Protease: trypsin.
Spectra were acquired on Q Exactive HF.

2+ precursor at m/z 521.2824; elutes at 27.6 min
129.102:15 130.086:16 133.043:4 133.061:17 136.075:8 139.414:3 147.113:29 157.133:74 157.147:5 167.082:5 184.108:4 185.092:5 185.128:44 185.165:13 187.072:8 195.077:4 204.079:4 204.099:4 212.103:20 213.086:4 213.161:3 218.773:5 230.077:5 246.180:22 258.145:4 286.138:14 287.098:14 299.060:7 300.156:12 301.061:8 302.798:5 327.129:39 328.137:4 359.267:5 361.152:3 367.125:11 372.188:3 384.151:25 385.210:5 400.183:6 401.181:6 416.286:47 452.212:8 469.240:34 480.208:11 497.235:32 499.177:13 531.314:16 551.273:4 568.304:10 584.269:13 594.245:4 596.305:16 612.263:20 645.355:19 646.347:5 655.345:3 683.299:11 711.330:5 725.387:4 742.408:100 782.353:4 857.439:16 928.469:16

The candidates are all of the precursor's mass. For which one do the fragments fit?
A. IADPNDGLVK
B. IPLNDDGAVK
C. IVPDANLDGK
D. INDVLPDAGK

It is A, IADPNDGLVK. Matched b and y ions by option: 12 for A, 3 for B, 3 for C and 2 for D.

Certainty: firm, 99%
Peak annotations: y1-18 = 129.10, y1-17 = 130.09, y1 = 147.11, a2 = 157.13, internal-PN-28 = 184.11, internal-DP-28 = 185.09, b2 = 185.13, internal-LV-28 = 185.17, internal-AD = 187.07, internal-PN = 212.10, internal-DP = 213.09, internal-LV = 213.16, internal-ND = 230.08, y2 = 246.18, internal-DGL = 286.14, internal-NDG = 287.10, b3 = 300.16, internal-DPN = 327.13, y3 = 359.27, internal-PNDG = 384.15, internal-DGLV = 385.21, internal-NDGL = 400.18, y4 = 416.29, internal-PNDGL = 497.24, y5 = 531.31, internal-PNDGLV = 596.31, y6 = 645.36, b7 = 683.30, y7-17 = 725.39, y7 = 742.41, y8 = 857.44, y9 = 928.47